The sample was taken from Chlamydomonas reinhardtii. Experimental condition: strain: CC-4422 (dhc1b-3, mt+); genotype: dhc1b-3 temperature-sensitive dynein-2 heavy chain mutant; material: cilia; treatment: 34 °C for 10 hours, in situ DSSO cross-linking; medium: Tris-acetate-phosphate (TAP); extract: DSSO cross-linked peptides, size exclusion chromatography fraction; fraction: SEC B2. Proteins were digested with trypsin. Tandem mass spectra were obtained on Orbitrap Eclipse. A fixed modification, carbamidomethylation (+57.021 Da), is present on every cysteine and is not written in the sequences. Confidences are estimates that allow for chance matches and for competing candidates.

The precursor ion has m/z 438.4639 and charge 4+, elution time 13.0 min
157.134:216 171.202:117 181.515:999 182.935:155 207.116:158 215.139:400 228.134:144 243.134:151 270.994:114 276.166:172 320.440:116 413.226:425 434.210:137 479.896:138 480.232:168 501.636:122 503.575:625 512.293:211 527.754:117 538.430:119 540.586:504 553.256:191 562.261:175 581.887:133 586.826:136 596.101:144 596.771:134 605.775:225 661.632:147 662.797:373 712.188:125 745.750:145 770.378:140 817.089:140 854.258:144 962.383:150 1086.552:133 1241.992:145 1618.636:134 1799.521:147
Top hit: IEALNSHTDEEVHTR, probability 99%
Backbone bonds with an ion: 9 of 14; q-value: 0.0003; Order not fixed by the main ion series: I1-E2, H7-D9, T14-R15
Ions assigned:
207.116	y3^2
215.139	a2
228.134	internal LN
243.134	b2
276.166	y2
413.226	y3
434.210	precursor-17^4
479.896	y12^3
480.232	y12^3 isotope
503.575	y13^3
512.293	y4
553.256	y9-18^2
562.261	y9^2
596.771	y10-18^2
605.775	y10^2
662.797	y11^2
770.378	y6